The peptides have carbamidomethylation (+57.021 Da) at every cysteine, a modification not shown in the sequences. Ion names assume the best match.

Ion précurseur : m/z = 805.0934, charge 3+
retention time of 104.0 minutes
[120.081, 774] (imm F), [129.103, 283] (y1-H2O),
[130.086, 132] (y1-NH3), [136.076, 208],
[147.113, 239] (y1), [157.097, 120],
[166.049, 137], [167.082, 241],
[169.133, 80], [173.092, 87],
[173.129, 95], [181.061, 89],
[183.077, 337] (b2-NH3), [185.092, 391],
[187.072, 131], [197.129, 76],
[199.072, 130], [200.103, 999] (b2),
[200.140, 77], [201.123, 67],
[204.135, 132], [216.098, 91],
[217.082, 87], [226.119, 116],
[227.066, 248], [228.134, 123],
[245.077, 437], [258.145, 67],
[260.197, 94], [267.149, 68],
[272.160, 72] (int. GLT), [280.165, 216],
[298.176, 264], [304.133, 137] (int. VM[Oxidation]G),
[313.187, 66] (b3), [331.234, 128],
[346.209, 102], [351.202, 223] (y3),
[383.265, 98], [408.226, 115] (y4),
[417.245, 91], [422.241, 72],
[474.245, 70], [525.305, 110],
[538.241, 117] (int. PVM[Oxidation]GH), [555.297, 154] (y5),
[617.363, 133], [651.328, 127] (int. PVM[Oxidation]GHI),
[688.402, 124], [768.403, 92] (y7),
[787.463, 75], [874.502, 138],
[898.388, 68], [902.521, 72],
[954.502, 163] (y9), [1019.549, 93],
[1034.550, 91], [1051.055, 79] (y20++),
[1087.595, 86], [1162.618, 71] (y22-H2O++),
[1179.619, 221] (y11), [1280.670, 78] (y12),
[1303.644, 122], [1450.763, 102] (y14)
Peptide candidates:
1. AQIPVM[Oxidation]GHIGLTPQSVNVFGGFK: 0.95
Molecular formula: C110H173N29O30S
Monoisotopic mass: 2412.2624 Da
Share of listed intensity explained: 45%
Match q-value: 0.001
Order not shown by the fragments: A1-Q2, P4-I9, G10-L11, P13-Q14, S15-V16, N17-V18, G21-F22

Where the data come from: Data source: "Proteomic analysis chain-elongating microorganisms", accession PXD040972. Experimental condition: organism: Clostridium kluyveri-dominated enrichment culture; material: cell pellet; medium: mineral medium. For digestion, trypsin was used. Instrument: Q Exactive; fragmentation: HCD.